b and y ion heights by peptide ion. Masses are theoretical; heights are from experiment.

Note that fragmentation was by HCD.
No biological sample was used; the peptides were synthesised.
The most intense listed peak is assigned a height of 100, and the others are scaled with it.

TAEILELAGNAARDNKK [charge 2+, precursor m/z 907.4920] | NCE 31
147.113 → 23 [y(1)]
173.092 → 31 [b(2)]
302.135 → 100 [b(3)]
389.251 → 15 [y(3)]
415.219 → 54 [b(4)]
528.303 → 23 [b(5)]
643.844 → 15 [y(12)^2+]
657.345 → 38 [b(6)]
700.386 → 23 [y(13)^2+]
731.416 → 15 [y(6)]
756.928 → 15 [y(14)^2+]
821.450 → 23 [y(15)^2+]
834.439 → 8 [b(16)^2+]
856.968 → 8 [y(16)^2+]
898.488 → 85 [b(9)]
916.496 → 23 [y(8)]
973.517 → 69 [y(9)]
1044.554 → 85 [y(10)]
1157.639 → 54 [y(11)]
1286.681 → 46 [y(12)]
1399.765 → 38 [y(13)]
1425.733 → 8 [b(14)]

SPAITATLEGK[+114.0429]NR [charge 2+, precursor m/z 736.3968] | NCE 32
175.119 → 6 [y(1)]
185.092 → 20 [b(2)]
256.129 → 67 [b(3)]
369.213 → 17 [b(4)]
470.261 → 8 [b(5)]
541.298 → 4 [b(6)]
588.321 → 20 [y(4)]
717.364 → 27 [y(5)]
830.448 → 23 [y(6)]
931.496 → 45 [y(7)]
1002.533 → 45 [y(8)]
1103.580 → 100 [y(9)]
1216.664 → 14 [y(10)]
1287.702 → 14 [y(11)]

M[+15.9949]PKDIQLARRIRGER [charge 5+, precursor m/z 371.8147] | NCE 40
175.119 → 100 [y(1)]
181.095 → 18 [y(3)^2+]
259.146 → 6 [y(4)^2+]
262.828 → 3 [y(6)^3+]
304.162 → 6 [y(2)]
315.688 → 18 [y(5)^2+]
338.541 → 7 [y(8)^3+]
361.183 → 34 [y(3)]
376.235 → 25 [y(9)^3+]
393.738 → 6 [y(6)^2+]
418.922 → 40 [y(10)^3+]
456.616 → 24 [y(11)^3+]
488.217 → 3 [b(4)]
494.959 → 17 [y(12)^3+]
517.968 → 3 [b(13)^3+]
537.657 → 3 [y(13)^3+]
613.345 → 7 [b(10)^2+]

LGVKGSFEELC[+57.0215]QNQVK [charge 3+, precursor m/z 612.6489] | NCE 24
147.113 → 24 [y(1)]
171.113 → 4 [b(2)]
246.181 → 12 [y(2)]
270.181 → 2 [b(3)]
308.674 → 3 [y(5)^2+]
374.240 → 5 [y(3)]
388.690 → 29 [y(6)^2+]
398.276 → 2 [b(4)]
409.724 → 16 [b(8)^2+]
445.232 → 23 [y(7)^2+]
474.245 → 36 [b(9)^2+]
488.283 → 23 [y(4)]
509.753 → 2 [y(8)^2+]
530.787 → 8 [b(10)^2+]
542.330 → 4 [b(6)]
610.803 → 3 [b(11)^2+]
616.341 → 44 [y(5)]
674.832 → 3 [b(12)^2+]
689.398 → 15 [b(7)]
731.853 → 3 [b(13)^2+]
776.372 → 100 [y(6)]
783.883 → 2 [y(13)^2+]
795.883 → 11 [b(14)^2+]
818.441 → 26 [b(8)]
833.417 → 2 [y(14)^2+]
845.417 → 7 [b(15)^2+]
861.928 → 5 [y(15)^2+]
889.456 → 24 [y(7)]
947.483 → 76 [b(9)]
1018.499 → 8 [y(8)]
1060.567 → 21 [b(10)]
1220.598 → 3 [b(11)]